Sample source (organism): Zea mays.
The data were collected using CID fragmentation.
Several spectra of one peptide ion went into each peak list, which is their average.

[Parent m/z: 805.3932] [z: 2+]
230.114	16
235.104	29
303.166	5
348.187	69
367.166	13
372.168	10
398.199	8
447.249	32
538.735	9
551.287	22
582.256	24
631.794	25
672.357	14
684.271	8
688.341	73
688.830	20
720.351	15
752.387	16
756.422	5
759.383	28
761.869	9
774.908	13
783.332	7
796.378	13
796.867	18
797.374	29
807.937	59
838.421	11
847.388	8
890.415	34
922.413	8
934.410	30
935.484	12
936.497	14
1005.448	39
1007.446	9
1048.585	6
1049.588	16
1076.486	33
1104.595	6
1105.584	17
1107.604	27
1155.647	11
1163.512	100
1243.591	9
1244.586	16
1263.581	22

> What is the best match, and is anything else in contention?
1. SFLVSADMAHALHPN [99%]

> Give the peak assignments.
230.114: y2 +PN
367.166: y3 +H
551.287: y5 +AL
688.341: y6 +H
759.383: y7 +A
890.415: y8 +M
1005.448: y9 +D
1076.486: y10 +A
538.735: y10^2+
1163.512: y11 +S
582.256: y11^2+
631.794: y12^2+ +V
761.869: y14^2+ +FL
235.104: b2 +SF
348.187: b3 +L
447.249: b4 +V
720.351: b7 +SAD
922.413: b9 +MA
1243.591: b12 +HAL
1244.586: y12-18
796.378: prec-18^2+
796.867: prec-17^2+
797.374: prec-17^2+ 13C

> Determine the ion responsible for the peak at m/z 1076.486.
Peak m/z 1076.486 -> y10: the last 10 residues (ADMAHALHPN), charge 1+.

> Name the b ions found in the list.
b2, b3, b4, b7, b9 and b12.